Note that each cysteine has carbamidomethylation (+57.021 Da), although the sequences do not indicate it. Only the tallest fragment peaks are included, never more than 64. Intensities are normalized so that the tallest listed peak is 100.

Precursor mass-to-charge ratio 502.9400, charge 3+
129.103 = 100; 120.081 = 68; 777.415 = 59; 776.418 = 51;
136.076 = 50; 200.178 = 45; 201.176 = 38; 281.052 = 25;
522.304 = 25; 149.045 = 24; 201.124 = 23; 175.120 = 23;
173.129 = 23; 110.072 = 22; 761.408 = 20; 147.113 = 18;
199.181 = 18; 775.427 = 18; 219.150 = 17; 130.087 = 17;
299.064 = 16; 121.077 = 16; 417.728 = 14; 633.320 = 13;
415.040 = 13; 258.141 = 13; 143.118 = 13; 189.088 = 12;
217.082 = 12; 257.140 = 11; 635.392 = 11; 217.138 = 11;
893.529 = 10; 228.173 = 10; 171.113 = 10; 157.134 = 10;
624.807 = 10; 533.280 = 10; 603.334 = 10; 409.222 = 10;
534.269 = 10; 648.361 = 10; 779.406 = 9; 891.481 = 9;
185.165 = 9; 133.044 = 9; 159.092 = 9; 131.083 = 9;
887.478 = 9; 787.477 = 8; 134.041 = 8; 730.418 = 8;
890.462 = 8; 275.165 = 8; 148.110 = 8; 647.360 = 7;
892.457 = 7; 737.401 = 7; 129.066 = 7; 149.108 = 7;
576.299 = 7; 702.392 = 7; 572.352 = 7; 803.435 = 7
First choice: LKNTYDHLLFSR 99%
Molecular formula: C69H107N19O19
Mass error: -0.6 ppm
Bonds covered: 7 of 11
Observed mass: 1505.798 Da
Order not fixed by the main ion series: L1-K2, T4-Y5, D6-H7, F10-S11
Fragment assignments:
- imm H, 110.07
- imm F, 120.08
- imm Y, 136.08
- y1, 175.12
- y3, 409.22
- y4, 522.30
- y9^2, 576.30
- y10-NH3^2, 624.81
- y10^2, 633.32
- y5, 635.39
- y7, 887.48

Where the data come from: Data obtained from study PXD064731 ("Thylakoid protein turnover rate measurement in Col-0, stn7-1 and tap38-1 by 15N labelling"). Sample: Arabidopsis thaliana. The study asks how state transitions affect thylakoid protein turnover in Arabidopsis. In vivo 15N labelling was used to measure turnover rates in wild type Col-0 and in stn7-1 and tap38-1 knockout mutants, which are locked in State I and State II respectively. Only two wild-type runs, at labelling time points T0 and T1, are present here. Experimental condition: strain: Col-0; genotype: wild type; treatment: 15N metabolic labelling. The peptides come from proteins digested with trypsin. Recorded with HCD fragmentation (instrument: Orbitrap Exploris 240).